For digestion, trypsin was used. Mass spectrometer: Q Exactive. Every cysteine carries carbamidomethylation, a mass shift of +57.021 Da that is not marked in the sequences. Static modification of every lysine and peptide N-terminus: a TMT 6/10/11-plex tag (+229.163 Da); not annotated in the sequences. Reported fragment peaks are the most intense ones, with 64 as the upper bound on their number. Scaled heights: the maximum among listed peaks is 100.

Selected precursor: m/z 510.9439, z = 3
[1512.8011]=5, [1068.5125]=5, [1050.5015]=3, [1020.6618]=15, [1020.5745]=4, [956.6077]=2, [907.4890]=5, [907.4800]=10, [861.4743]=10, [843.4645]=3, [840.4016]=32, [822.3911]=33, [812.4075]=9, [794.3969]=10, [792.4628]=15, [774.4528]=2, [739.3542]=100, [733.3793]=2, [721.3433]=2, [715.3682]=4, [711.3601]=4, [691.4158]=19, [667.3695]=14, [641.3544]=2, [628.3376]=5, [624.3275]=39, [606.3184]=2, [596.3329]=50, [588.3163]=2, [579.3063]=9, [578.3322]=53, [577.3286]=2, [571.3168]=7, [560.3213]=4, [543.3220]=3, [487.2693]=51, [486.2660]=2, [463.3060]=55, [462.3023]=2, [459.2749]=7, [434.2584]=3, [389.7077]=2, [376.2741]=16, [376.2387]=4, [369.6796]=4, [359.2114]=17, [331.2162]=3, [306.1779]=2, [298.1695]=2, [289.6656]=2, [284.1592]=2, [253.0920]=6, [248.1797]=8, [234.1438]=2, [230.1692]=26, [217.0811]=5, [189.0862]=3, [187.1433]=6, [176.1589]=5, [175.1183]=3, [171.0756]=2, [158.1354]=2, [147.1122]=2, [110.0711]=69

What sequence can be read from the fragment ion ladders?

Neutral mass 1529.810 Da (precursor m/z 510.9439, 3+).

We read the y series from the C-terminus, starting from water plus a proton (19.018):
y1 376.2741: +357.2563 = K(+229.16)
y2 463.3060: +87.0319 = S
y3 578.3322: +115.0262 = maybe D
y4 691.4158: +113.0836 = L/I
y5 792.4628: +101.0470 = T
y6 907.4890: +115.0262 = D
Difference between MH+ and the last y ion: 623.33 = a gap, left open

The b-ion series, read from the N-terminus, with a start of 1.007 (one proton):
b1 359.2114: +358.2041 = E with the terminal +229.16
b2 487.2693: +128.0579 = Q
b3 624.3275: +137.0582 = H
b4 739.3542: +115.0267 = D
b5 840.4016: +101.0474 = T
b7 1068.5125: +228.1109 = perhaps D + L/I, or E + V, or M + P (order unknown)
Subtracting water and the last b ion from MH+: 444.29 = perhaps K(+229.16) + S (order unknown)

These singly charged ions give only part of the sequence: EQHDTL(115.0262 Da)SK. L is written for L/I.

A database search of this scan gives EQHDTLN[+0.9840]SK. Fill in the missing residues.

N[+0.9840] accounts for the 115.0262 gap (calc. 115.027).
Peptide mass: 1529.809 Da (calculated).

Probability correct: 99%
What each peak is: H immonium 110.0711; internal-DT-CO 189.0862; internal-DT 217.0811; whole tag 230.1692; internal-HD 253.0920; a1+ 331.2162; b1+ 359.2114; y1+ 376.2741; a2+ 459.2749; y2+ 463.3060; b2+ 487.2693; y3-H2O+ 560.3213; y3+ 578.3322; a3+ 596.3329; b3-H2O+ 606.3184; b3+ 624.3275; y4+ 691.4158; a4+ 711.3601; b4-H2O+ 721.3433; b4+ 739.3542; y5-H2O+ 774.4528; y5+ 792.4628; a5+ 812.4075; b5-H2O+ 822.3911; b5+ 840.4016; y6+ 907.4890; b7-H2O+ 1050.5015; b7+ 1068.5125